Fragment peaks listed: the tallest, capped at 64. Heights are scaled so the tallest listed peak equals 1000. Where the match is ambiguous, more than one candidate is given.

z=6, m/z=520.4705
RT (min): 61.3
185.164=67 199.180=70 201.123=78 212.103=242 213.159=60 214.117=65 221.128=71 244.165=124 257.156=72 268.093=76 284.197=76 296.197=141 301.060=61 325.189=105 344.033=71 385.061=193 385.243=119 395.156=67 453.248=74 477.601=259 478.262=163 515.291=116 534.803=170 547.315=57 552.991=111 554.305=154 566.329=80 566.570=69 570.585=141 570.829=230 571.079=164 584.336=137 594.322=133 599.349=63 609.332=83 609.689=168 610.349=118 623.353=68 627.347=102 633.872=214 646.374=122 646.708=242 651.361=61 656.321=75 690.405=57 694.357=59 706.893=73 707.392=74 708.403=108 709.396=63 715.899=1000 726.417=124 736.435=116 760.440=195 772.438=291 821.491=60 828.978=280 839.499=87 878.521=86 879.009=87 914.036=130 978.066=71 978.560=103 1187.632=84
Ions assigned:
y(2)	244.165
y(4)	623.353
y(11)++	715.899
y(11)+++	477.601
y(12)++	772.438
y(12)+++	515.291
y(13)++	828.978
y(13)+++	552.991
y(14)++	878.521
y(15)++	914.036
y(15)+++	609.689
y(16)++	978.066
y(19)+++	760.440
b(2)	201.123
b(4)	385.243
b(7)	627.347
b(8)	726.417
b(9)	839.499
y(9)-H2O	1187.632
y(9)-H2O++	594.322
y(11)-H2O++	706.893
y(11)-NH3++	707.392
b(3)-H2O	296.197
b(7)-H2O	609.332
b(8)-H2O	708.403
b(8)-NH3	709.396
b(9)-H2O	821.491
a(7)	599.349
VL-CO internal	185.164
PN internal	212.103
VL internal	213.159
GGV internal	214.117
AVL internal	284.197
LPN internal	325.189
PNIQ internal	453.248
y(16)++ isotope	978.560
Match: VTIAQGGVLPNIQAVLLPKKTESHHK(+114.04)PK (60%); or VTIAQGGVLPNIQAVLLPKK(+114.04)TESHHKPK (15%); or VTIAQGGVLPNIQAVLLPK(+114.04)KTESHHKPK (10%)
The site of the modification is ambiguous.
Precursor neutral mass: 3116.779 Da

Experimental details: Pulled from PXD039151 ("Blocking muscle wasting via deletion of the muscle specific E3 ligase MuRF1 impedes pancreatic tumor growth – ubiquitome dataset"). The specimen is from Mus musculus. Recorded for this sample: material: tibialis anterior muscle (pooled); extract: diGly (K-ε-GG) ubiquitin remnant peptide enrichment. The protease used was trypsin. Instrument used: Orbitrap Fusion Lumos. Fragmentation used: HCD.